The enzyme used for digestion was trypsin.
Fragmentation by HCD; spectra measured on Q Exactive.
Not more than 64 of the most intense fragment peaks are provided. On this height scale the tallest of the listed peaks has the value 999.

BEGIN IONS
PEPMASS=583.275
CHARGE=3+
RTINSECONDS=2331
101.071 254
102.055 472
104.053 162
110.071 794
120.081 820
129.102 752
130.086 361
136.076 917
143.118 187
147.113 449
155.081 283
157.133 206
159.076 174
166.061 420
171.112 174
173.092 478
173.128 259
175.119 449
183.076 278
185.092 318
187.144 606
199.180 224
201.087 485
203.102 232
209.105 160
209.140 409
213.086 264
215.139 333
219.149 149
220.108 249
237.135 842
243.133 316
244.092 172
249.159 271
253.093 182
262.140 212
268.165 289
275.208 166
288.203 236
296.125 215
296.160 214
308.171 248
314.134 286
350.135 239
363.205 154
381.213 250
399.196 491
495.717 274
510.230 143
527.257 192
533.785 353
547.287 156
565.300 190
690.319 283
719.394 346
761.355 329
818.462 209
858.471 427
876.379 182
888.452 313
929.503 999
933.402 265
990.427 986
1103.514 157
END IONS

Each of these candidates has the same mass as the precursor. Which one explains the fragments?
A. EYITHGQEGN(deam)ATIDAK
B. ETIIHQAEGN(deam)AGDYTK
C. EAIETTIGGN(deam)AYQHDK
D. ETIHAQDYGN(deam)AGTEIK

Choice C, EAIETTIGGN(deam)AYQHDK. Matched fragment ions of the b and y series: 1 for A, 1 for B, 12 for C and 1 for D.

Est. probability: 99%
Annotated peaks: 101.071 [Imm-Q] | 102.055 [a1] | 110.071 [Imm-H] | 129.102 [y1-H2O] | 130.086 [y1-NH3] | 136.076 [Imm-Y] | 147.113 [y1] | 173.092 [a2] | 183.076 [b2-H2O] | 201.087 [b2] | 244.092 [int GN(deam)A] | 262.140 [y2] | 296.160 [b3-H2O] | 350.135 [int N(deam)AY] | 399.196 [y3] | 495.717 [y9++] | 510.230 [y4-NH3] | 527.257 [y4] | 690.319 [y5] | 761.355 [y6] | 876.379 [y7] | 933.402 [y8] | 990.427 [y9] | 1103.514 [y10]